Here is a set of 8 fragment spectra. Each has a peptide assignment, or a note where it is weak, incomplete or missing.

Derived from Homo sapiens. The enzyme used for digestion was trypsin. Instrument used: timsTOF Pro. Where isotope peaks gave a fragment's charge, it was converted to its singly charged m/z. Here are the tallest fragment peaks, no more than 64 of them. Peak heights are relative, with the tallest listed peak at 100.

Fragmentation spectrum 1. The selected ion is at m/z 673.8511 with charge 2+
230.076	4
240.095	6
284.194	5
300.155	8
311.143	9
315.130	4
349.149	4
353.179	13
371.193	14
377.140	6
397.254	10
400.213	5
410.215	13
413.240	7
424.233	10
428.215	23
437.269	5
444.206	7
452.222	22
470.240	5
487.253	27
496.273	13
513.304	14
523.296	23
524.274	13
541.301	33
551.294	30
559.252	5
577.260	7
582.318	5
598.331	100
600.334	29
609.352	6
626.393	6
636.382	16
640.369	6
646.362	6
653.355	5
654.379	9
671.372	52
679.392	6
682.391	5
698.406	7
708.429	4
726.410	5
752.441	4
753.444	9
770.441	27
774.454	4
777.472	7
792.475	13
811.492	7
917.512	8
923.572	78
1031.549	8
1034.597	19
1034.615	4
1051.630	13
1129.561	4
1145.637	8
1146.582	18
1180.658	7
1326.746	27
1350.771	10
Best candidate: TVDNFVALAT(-18.01)GEK, probability 0.55; alternatively TVDNFVALATGE(-18.01)K, probability 0.30
Labelled peaks, assuming the first:
  487.25 y5
  600.33 y6
  671.37 y7
  770.44 y8
  917.51 y9
  1031.55 y10
  1146.58 y11
  577.26 b5
  582.32 y6-H2O
  653.36 y7-H2O
  752.44 y8-H2O
  1129.56 y11-NH3
  559.25 b5-H2O

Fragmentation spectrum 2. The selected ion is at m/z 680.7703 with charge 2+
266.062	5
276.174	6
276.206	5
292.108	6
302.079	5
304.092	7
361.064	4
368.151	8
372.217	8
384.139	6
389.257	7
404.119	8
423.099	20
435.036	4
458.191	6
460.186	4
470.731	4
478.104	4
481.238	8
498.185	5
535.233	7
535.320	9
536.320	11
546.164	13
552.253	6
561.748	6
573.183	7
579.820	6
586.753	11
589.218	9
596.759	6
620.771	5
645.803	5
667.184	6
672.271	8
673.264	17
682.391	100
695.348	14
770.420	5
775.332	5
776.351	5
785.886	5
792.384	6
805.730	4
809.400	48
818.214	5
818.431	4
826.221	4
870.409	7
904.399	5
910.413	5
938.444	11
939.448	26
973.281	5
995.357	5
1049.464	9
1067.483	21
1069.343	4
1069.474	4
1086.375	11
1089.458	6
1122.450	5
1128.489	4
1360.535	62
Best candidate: C(+119.00)AEENC(+57.02)FIQK, probability 0.85
Labelled peaks:
  535.32 y4
  695.35 y5
  809.40 y6
  938.44 y7
  1067.48 y8
  423.10 b3
  826.22 b6
  973.28 b7
  1086.38 b8
  792.38 y6-NH3
  1049.46 y8-H2O
  1069.34 b8-NH3
  266.06 a2
  1360.54 prec
  535.23 internal-NC(+57.02)FI

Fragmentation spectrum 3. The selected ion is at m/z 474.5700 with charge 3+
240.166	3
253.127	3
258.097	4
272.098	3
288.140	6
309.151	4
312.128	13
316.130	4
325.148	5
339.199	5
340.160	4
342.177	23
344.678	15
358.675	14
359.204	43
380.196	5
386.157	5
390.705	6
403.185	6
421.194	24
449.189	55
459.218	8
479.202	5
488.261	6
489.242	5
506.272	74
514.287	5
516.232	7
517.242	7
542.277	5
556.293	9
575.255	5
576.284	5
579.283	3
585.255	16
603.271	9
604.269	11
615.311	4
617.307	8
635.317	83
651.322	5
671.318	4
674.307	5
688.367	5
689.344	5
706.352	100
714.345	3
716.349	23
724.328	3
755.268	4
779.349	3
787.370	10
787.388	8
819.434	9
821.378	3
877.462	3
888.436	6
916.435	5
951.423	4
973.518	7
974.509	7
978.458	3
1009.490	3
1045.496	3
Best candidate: SSHHPGIAEFPSR, probability 0.99
Labelled peaks:
  359.20 y3
  506.27 y4
  635.32 y5
  706.35 y6
  819.43 y7
  973.52 y9
  312.13 b3
  449.19 b4
  603.27 b6
  716.35 b7
  358.68 b7^2+
  787.39 b8
  916.44 b9
  342.18 y3-NH3
  488.26 y4-H2O
  489.24 y4-NH3
  617.31 y5-H2O
  309.15 y5-H2O^2+
  344.68 y6-H2O^2+
  615.31 y11-H2O^2+
  585.26 b6-H2O
  1045.50 b10-H2O
  421.19 a4
  888.44 a9

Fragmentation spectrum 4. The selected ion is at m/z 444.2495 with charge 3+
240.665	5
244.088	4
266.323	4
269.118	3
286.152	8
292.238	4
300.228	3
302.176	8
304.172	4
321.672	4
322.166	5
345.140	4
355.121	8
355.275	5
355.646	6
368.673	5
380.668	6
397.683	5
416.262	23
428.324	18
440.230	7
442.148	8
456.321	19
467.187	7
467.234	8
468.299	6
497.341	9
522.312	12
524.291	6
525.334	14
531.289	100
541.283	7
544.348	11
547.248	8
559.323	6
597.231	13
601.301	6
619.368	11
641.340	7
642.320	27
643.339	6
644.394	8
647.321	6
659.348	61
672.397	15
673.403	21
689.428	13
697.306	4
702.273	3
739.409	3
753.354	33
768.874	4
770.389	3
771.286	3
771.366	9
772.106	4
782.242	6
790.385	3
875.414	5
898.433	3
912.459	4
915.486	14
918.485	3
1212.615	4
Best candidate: KLTISEQN(+0.98)IQR, probability 0.75
Labelled peaks:
  416.26 y3
  531.29 y4
  659.35 y5
  875.41 y7
  456.32 b4
  672.40 b6
  915.49 b8
  286.15 y2-NH3
  642.32 y5-NH3
  770.39 y6-H2O
  771.37 y6-NH3
  525.33 b5-H2O
  428.32 a4
  644.39 a6
  345.14 internal-SEQ

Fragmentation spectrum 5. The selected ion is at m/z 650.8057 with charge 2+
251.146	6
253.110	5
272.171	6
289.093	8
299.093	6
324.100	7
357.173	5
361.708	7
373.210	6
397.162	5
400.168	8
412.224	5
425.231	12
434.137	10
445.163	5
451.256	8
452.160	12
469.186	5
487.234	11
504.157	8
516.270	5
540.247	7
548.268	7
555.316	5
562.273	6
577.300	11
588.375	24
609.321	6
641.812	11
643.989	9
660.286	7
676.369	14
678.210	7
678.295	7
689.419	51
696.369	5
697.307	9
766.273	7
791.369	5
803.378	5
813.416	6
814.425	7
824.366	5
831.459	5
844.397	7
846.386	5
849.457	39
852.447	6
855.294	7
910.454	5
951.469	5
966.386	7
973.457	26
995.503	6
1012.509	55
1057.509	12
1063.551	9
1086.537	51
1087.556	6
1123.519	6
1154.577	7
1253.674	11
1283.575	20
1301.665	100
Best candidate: C(+57.02)QYC(+57.02)TASLLGK, probability 0.70
Labelled peaks:
  588.38 y6
  689.42 y7
  849.46 y8
  425.23 y8^2+
  1012.51 y9
  289.09 b2
  452.16 b3
  995.50 y9-NH3
  562.27 y10-NH3^2+
  766.27 b6-H2O
  966.39 b8-H2O
  641.81 prec-H2O^2+
  373.21 internal-TASL

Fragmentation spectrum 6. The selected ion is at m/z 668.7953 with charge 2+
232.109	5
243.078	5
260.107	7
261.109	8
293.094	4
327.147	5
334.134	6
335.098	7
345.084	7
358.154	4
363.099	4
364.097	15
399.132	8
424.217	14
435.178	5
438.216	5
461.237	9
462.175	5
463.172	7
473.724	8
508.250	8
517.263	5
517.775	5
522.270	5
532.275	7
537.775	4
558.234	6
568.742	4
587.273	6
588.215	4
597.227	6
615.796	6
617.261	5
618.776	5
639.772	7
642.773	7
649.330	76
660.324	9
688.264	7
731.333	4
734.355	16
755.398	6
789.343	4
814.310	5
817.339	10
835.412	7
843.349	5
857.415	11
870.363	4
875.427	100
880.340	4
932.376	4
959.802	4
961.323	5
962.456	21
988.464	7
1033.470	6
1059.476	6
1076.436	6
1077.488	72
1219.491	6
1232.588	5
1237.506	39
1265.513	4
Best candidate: VC(+57.02)N(+0.98)SPEPQYGGK, probability 0.99
Labelled peaks:
  424.22 y4
  649.33 y6
  875.43 y8
  438.22 y8^2+
  962.46 y9
  1077.49 y10
  1237.51 y11
  260.11 b2
  688.26 b6
  1076.44 b9
  857.42 y8-H2O
  1059.48 y10-H2O
  1219.49 y11-H2O
  232.11 a2
  345.08 internal-C(+57.02)N(+0.98)S-H2O
  363.10 internal-C(+57.02)N(+0.98)S

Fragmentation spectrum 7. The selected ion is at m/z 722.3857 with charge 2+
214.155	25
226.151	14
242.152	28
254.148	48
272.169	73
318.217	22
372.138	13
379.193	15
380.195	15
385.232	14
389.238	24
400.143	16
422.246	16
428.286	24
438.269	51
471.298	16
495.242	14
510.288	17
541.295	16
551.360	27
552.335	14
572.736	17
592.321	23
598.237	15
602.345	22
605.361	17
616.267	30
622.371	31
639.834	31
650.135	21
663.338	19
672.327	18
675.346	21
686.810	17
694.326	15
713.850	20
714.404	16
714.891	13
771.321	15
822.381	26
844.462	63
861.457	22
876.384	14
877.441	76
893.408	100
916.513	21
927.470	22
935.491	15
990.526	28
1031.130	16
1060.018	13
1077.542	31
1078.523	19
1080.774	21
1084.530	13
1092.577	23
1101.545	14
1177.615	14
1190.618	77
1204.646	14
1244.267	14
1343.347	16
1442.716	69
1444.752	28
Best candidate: (+26.02)-VQIALAQYSGDPR, probability 0.85
Labelled peaks:
  272.17 y2
  694.33 y6
  822.38 y7
  893.41 y8
  1077.54 y10
  1190.62 y11
  254.15 b2
  438.27 b4
  551.36 b5
  876.38 y8-NH3
  495.24 y9-NH3^2+
  605.36 b6-NH3
  226.15 a2

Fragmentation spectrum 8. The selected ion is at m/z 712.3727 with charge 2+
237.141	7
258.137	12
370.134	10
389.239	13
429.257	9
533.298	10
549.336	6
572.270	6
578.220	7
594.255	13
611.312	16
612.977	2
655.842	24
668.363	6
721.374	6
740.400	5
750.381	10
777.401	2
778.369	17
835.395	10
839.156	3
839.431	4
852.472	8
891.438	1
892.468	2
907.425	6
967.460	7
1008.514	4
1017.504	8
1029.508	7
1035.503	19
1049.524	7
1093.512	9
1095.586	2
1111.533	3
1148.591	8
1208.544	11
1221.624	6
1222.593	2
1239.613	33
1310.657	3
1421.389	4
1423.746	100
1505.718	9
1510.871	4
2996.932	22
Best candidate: LASGGADLALGSIEK and a sodium ion in place of a proton (+21.982 Da), position not fixed by the fragments, probability 0.90
Labelled peaks:
  389.24 y3
  533.30 y5
  1095.59 y11
  1239.61 y13
  1310.66 y14
  655.84 y14^2+
  594.26 b7
  778.37 b9
  891.44 b10
  1035.50 b12
  1148.59 b13
  1221.62 y13-H2O
  1222.59 y13-NH3
  611.31 y13-H2O^2+
  1017.50 b12-H2O
  750.38 a9
  1423.75 prec